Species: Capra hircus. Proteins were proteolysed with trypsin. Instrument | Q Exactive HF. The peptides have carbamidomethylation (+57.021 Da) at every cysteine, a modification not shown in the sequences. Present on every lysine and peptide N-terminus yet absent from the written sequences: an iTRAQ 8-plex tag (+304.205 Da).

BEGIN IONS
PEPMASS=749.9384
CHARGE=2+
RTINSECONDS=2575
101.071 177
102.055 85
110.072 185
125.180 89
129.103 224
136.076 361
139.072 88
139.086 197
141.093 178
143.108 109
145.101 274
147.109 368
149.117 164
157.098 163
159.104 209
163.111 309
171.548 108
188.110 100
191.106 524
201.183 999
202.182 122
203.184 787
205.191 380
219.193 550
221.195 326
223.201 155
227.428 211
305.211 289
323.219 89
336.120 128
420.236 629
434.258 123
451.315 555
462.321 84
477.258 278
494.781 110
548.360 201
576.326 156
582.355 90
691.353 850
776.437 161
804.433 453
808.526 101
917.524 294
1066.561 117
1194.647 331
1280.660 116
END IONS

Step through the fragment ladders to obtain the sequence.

Precursor m/z = 749.9384, charge = 2+, neutral mass = 1497.862 Da.

In the y series, reading runs from the C-terminus and begins at water plus a proton (19.018):
y1 451.315: +432.297 = K(+304.21)
y2 582.355: +131.040 = M
y4 808.526: +226.171 = maybe L/I + L/I
From the last y ion to the whole peptide (MH+): 690.34 = a gap (residues unknown)

Reading the b ions from the N-terminus, with a proton (1.007) as the start:
b1 420.236: +419.229 = maybe D, after taking off the terminal +304.21
b2 477.258: +57.022 = G
b3 576.326: +99.068 = V
b4 691.353: +115.027 = D
b5 804.433: +113.080 = L/I
b6 917.524: +113.091 = L/I
From the last b ion to the whole peptide (MH+, less water): 563.33 = possibly K(+304.21) + M (order not shown)

Combined: [419.229 Da]GVDLLMK. These steps give only the mass of each gap. Read L as L or I.

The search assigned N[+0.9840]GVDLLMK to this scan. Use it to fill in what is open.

The gap of 419.229 is [+304.2054]-N[+0.9840], calculated 419.232.
Peptide mass: 1497.869 Da (calculated).

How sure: firm, 99%
Interpreted peaks: 691.353 -> b4, 420.236 -> b1, 451.315 -> y1, 804.433 -> b5, 917.524 -> b6, 305.211 -> whole tag, 477.258 -> b2, 776.437 -> a5, 576.326 -> b3, 808.526 -> y4, 582.355 -> y2